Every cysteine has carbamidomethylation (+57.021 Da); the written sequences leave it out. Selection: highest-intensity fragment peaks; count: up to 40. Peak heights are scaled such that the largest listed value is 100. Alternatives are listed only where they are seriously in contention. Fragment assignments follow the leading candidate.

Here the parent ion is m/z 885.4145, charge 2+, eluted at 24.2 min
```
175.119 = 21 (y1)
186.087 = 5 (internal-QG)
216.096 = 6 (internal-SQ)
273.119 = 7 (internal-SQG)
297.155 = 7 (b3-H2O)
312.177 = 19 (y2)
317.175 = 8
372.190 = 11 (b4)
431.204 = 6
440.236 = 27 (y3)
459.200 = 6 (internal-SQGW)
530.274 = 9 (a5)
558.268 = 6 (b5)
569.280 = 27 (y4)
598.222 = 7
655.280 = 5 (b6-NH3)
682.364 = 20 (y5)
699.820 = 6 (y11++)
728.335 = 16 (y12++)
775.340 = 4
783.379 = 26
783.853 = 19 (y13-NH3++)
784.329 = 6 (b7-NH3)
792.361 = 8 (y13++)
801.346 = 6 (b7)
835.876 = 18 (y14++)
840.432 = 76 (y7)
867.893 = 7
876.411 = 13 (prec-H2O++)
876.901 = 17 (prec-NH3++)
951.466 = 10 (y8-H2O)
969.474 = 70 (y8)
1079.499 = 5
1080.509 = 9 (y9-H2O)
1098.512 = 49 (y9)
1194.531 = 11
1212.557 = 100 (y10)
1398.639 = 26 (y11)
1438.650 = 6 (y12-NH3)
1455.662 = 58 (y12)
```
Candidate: VSQGWNEEGTLEQHR 99%
Chemical formula: C74H112N24O27; Monoisotopic mass: 1768.8129 Da; Matched intensity: 90%; Source protein: Acyltransferase MbtK/IucB-like conserved domain-containing protein (SMACR_07440, A0A8S8ZIL9); Observed mass: 1768.814 Da; Order not shown by the fragments: G9-T10

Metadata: The sample material stems from Sordaria macrospora. Conditions of this sample: strain: R19027 (wild type); genotype: wild type; genome: PRJNA391581; material: mycelium; time: 7 days; medium: BMM liquid medium; method: trypsin digestion, pH 8. Digestion: trypsin.